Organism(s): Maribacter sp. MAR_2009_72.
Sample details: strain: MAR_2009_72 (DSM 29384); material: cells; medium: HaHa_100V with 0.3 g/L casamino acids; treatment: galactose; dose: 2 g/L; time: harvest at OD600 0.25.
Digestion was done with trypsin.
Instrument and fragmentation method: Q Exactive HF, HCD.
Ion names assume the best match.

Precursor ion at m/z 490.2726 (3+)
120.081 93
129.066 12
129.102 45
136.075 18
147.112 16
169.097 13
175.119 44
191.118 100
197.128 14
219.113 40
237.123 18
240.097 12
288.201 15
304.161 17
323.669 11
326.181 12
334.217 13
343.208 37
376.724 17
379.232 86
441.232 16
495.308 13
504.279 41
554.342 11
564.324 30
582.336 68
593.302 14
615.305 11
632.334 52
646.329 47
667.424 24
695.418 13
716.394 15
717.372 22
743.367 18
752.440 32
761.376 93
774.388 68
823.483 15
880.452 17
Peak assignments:
136.08: Imm-Y
175.12: y1
323.67: y6++
326.18: y3-NH3
343.21: y3
376.72: b8++
495.31: b5
554.34: a6
564.32: b6-H2O
582.34: b6
646.33: y6
667.42: a7
695.42: b7
717.37: y7
752.44: b8
774.39: y8
823.48: b9
Proposed peptide: LRAPGSIGAAS(-h2o)YPAR (prob. 50%); alternatively something else (prob. 50%)
Precursor neutral mass: 1467.796 Da